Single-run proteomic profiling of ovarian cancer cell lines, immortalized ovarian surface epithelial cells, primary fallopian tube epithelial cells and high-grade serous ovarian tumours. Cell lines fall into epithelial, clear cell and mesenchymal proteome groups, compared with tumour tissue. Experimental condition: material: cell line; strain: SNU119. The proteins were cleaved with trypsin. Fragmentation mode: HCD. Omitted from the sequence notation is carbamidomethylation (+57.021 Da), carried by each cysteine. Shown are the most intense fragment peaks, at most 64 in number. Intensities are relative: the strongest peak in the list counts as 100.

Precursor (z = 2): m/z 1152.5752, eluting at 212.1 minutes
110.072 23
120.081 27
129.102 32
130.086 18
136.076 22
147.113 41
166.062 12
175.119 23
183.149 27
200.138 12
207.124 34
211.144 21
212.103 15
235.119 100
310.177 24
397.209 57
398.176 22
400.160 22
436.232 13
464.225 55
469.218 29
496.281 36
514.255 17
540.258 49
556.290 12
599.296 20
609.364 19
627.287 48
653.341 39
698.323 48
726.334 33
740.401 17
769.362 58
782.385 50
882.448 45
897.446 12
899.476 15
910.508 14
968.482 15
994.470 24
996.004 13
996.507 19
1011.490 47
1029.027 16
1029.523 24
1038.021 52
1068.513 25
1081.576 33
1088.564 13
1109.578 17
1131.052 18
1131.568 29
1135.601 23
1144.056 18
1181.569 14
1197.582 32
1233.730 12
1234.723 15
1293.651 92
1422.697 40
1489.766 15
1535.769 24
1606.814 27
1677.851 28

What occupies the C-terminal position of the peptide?
K, that is, lysine.

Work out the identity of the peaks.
{"y1": 147.11, "y2": 310.18, "y3": 397.21, "y4": 496.28, "y5": 609.36, "y6": 740.40, "y8": 910.51, "y10": 1081.58, "y12": 1293.65, "y13": 1422.70, "y14": 1535.77, "y15": 1606.81, "y16": 1677.85, "y19^2": 1038.02, "b4": 464.23, "b5": 627.29, "b6": 698.32, "b7": 769.36, "b8": 882.45, "b9": 1011.49, "b14^2": 726.33, "y1-18": 129.10, "y1-17": 130.09, "b2-18": 212.10, "a4": 436.23, "a5": 599.30, "prec-17^2": 1144.06, "int. PH-28": 207.12, "int. PH": 235.12, "int. PHYA": 469.22, "int. PHYAA": 540.26, "int. PHYAAI": 653.34, "H immonium": 110.07, "Y immonium": 136.08}

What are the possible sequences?
(carb)-SVPHYAAIEPDGNGLMIVSYK (almost certain, 99%)

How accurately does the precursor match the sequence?
theoretical_mz=1152.5701; error=+4.4 ppm.

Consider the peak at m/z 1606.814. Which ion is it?
The ion y15 gives the peak at m/z 1606.814; it corresponds to the last 15 residues (AIEPDGNGLMIVSYK), charge 1+.

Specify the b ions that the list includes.
b4, b5, b6, b7, b8, b9 and b14.